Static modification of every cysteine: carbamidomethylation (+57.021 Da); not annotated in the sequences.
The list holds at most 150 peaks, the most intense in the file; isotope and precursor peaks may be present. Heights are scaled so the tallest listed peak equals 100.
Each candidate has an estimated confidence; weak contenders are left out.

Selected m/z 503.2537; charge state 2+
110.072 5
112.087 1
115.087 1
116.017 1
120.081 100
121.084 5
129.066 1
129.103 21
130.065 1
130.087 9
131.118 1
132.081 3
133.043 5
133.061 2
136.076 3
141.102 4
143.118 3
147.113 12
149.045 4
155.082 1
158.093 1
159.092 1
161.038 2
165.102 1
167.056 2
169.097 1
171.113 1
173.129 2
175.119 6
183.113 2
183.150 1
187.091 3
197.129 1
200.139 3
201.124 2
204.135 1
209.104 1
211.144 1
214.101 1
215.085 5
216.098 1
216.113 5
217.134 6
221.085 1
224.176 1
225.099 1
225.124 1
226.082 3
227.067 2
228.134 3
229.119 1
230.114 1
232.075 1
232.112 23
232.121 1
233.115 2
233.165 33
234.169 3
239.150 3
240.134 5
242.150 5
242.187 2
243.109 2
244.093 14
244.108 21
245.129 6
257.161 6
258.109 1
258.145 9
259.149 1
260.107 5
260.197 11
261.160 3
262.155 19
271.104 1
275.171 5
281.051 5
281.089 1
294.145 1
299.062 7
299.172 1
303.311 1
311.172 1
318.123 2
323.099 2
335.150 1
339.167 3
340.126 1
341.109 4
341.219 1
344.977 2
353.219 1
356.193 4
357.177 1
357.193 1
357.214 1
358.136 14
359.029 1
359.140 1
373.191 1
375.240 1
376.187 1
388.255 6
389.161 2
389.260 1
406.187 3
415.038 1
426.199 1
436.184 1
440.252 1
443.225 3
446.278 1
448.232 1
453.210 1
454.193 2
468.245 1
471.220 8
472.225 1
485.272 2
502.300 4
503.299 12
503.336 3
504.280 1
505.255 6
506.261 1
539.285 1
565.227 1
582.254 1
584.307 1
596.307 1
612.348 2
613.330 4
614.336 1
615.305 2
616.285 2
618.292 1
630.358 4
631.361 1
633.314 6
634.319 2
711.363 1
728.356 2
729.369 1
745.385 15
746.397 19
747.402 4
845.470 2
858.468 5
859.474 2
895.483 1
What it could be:
1. CVLQVACR	high
Molecular formula: C40H72N14O12S2
Calculated monoisotopic mass: 1004.4896 Da
Share of listed intensity explained: 15%
Backbone bonds with an ion: 7 of 7
Taxon: Mus musculus
Explained peaks: imm R-NH3 (112.09); a1 (133.04); y1-NH3 (158.09); y1 (175.12); a2 (232.11); a2 isotope (233.12); b2 (260.11); y2-NH3 (318.12); y2 (335.15); b3 (373.19); y3-NH3 (389.16); y3 (406.19); y4 (505.26); y4 isotope (506.26); y5-NH3 (616.29); y5 (633.31); y5 isotope (634.32); y6-NH3 (729.37); y6 (746.40); y6 isotope (747.40); y7 (845.47)

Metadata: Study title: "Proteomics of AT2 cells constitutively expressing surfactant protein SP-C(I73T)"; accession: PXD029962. This sample is of Mus musculus origin. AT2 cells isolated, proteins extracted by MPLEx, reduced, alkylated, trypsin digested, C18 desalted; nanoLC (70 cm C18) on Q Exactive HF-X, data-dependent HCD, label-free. Experimental condition: strain: C57BL/6J; material: isolated lung alveolar type 2 cells; genotype: Sftpc I73T knock-in (I73T/CreERT). Digestion protease: trypsin. Fragmented by HCD.